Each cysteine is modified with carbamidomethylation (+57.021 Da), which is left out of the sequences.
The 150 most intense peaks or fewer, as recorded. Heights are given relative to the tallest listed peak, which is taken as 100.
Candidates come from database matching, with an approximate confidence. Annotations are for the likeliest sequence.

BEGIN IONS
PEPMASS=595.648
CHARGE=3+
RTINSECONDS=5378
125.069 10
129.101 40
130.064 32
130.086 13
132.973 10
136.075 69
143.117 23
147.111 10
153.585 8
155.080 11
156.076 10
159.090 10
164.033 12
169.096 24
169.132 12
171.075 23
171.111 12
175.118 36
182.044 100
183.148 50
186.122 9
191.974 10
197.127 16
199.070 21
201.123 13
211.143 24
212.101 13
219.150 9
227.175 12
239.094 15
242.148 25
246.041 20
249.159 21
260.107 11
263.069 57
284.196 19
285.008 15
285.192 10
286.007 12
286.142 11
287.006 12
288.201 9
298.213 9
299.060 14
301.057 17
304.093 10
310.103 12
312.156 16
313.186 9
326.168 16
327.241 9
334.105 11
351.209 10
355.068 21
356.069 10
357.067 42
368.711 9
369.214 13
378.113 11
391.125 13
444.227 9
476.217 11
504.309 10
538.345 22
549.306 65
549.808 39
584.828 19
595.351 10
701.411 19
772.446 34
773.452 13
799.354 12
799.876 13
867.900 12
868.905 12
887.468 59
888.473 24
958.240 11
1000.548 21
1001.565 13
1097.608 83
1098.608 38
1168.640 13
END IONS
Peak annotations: 175.12 is y(1); 288.20 is y(2); 538.35 is y(4); 701.41 is y(5); 351.21 is y(5)++; 772.45 is y(6); 887.47 is y(7); 1000.55 is y(8); 1097.61 is y(9); 549.31 is y(9)++; 1168.64 is y(10); 584.83 is y(10)++; 263.07 is b(2); 334.11 is b(3); 391.13 is b(4); 199.07 is b(2)-CH4SO; 242.15 is internal AGL; 284.20 is internal GLL; 298.21 is internal LLA; 326.17 is internal PLD; 136.08 is imm(Y); 549.81 is y(9)++ M+1; 773.45 is y(6) M+1; 888.47 is y(7) M+1; 1098.61 is y(9) M+1
Likeliest peptide: DM(ox)AGLLAPLDAYHLIR
How sure: near certain, 99%
Mods: oxidation on M2
Chemical formula: C80H129N21O23S
Cleavages seen: 12 of 15
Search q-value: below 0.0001

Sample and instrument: The sample analysed here came from Nitrospira moscoviensis. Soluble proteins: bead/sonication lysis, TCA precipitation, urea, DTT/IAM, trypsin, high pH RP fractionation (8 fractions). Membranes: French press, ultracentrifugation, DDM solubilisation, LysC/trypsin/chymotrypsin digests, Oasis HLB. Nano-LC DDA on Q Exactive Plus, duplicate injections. Experimental condition: run type: fraction series; strain: M-1; genome: NZ_CP011801.1; material: cells; medium: NOB mineral salts medium with nitrite; setting: membrane bioreactor, steady state; extract: soluble protein fraction, high pH reversed-phase fractionated; fraction: high pH fraction 6. Proteins were proteolysed with trypsin.